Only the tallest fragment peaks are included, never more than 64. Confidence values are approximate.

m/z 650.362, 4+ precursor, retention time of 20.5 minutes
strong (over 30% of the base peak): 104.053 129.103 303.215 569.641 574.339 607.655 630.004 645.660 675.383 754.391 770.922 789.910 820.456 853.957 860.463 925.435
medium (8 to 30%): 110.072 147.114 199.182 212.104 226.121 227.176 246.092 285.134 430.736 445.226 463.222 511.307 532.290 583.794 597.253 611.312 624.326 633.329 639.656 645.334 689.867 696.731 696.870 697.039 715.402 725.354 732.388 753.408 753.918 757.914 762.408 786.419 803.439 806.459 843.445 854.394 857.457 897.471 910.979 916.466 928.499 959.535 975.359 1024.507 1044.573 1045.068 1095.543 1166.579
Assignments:
110.072 → H immonium
199.182 → a2
227.176 → b2
303.215 → y2
430.736 → y8^2
511.307 → b4
574.339 → y5
675.383 → y6
732.388 → y14^2
762.408 → b14-NH3^2
770.922 → b14^2
786.419 → y7-NH3
803.439 → y7
820.456 → b15^2
843.445 → y8-NH3
860.463 → y8
959.535 → y9
1044.573 → y20^2
1045.068 → y20^2 M+1
Likeliest peptide: LLFHPQTGKLYGGQVVGQTGVDKR (prob. 0.90)
Modifications: none
Intensity explained: 30%
Bond coverage: 10 of 23
Organism: Acididesulfobacillus acetoxydans
Probable co-eluting peptide: MNKAELVAAVAEKTDM(ox)SK (3+), giving y1 147.114, b2 246.092, b4 445.226, y6 725.354, y7 854.394, b8 857.457, y8 925.435, b9 928.499, y9 1024.507, y10 1095.543, y11 1166.579

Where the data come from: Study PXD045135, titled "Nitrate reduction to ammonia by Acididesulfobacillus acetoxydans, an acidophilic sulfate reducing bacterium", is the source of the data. Sample from Acididesulfobacillus acetoxydans. The sample: strain: DSM 29876; material: cells; medium: anoxic basal medium with glycerol and yeast extract; time: mid-exponential phase; treatment: sulfate as electron acceptor (20 mM sulfate). Digestion of the proteins employed trypsin. Fragmentation was carried out by HCD, with Orbitrap Exploris 480 as the instrument.